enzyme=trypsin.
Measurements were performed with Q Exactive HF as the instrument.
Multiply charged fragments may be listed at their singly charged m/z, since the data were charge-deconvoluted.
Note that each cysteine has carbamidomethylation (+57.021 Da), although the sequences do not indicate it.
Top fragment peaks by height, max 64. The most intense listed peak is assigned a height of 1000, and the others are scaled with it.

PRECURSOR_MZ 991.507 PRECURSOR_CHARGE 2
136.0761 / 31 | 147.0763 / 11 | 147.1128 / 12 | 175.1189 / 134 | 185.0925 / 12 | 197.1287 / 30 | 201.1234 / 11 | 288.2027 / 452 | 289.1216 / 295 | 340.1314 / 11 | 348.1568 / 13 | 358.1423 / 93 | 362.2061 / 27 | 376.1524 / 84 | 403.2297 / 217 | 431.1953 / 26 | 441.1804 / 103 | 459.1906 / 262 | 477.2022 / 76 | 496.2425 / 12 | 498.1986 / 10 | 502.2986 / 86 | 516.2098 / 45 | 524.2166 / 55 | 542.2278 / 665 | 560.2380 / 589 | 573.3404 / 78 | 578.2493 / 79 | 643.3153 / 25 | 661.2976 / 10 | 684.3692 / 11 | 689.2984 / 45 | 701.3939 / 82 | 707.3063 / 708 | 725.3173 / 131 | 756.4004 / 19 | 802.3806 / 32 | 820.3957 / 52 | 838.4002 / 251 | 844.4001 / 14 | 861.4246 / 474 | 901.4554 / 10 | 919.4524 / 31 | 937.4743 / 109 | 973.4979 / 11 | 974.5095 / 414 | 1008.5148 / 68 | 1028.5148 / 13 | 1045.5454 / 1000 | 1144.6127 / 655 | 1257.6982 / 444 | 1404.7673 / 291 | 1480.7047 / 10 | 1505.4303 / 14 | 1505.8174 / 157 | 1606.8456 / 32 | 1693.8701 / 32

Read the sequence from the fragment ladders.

With a charge of 2+, the precursor at m/z 991.507 amounts to 1980.999 Da as a neutral molecule.

The y series goes from the C-terminus, and its starting value is water plus a proton (19.018):
y1 175.1189: +156.1011 = R
y2 288.2027: +113.0838 = L/I
y3 403.2297: +115.0270 = D
y4 502.2986: +99.0689 = V
y5 573.3404: +71.0418 = A
y6 701.3939: +128.0535 = Q
y7 861.4246: +160.0307 = C(+57.02)
y8 974.5095: +113.0849 = L/I
y9 1045.5454: +71.0359 = A
y10 1144.6127: +99.0673 = V
y11 1257.6982: +113.0855 = L/I
y12 1404.7673: +147.0691 = F
y13 1505.8174: +101.0501 = T
Subtract the last y ion from the whole peptide (MH+): 476.19 = a gap that this step does not resolve

b-ion ladder, read starting at the N-terminus, from a single proton (1.007):
b2 289.1216: +288.1143 = a gap consistent with C(+57.02) + K
b3 376.1524: +87.0308 = S
b4 477.2022: +101.0498 = T
b5 578.2493: +101.0471 = T
b6 725.3173: +147.0680 = F
b7 838.4002: +113.0829 = L/I
b8 937.4743: +99.0741 = V
b9 1008.5148: +71.0405 = A

Together the steps give {288.1143}STTFLVALCQAVDLR, with each open stretch written as its mass. Leu and Ile weigh the same, so both are written L.

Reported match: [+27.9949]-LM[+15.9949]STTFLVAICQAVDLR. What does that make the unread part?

- [+27.9949]-LM[+15.9949]: calculated 288.114, observed 288.1143
Calculated mass 1981.001 Da; observed 1980.999 Da.

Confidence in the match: good, 90%
Marked peaks: y1 at 175.1189, y2 at 288.2027, b2 at 289.1216, a3 at 348.1568, b3-H2O at 358.1423, int TFL at 362.2061, b3 at 376.1524, y3 at 403.2297, b4-H2O at 459.1906, b4 at 477.2022, y4 at 502.2986, b5-H2O at 560.2380, y5 at 573.3404, b5 at 578.2493, y6-NH3 at 684.3692, y6 at 701.3939, b6-H2O at 707.3063, b6 at 725.3173, b7-H2O at 820.3957, b7 at 838.4002, y7-NH3 at 844.4001, y7 at 861.4246, b8-H2O at 919.4524, b8 at 937.4743, y8 at 974.5095, b9 at 1008.5148, y9-NH3 at 1028.5148, y9 at 1045.5454, y10 at 1144.6127, y11 at 1257.6982, y12 at 1404.7673, b13 at 1480.7047, y13 at 1505.8174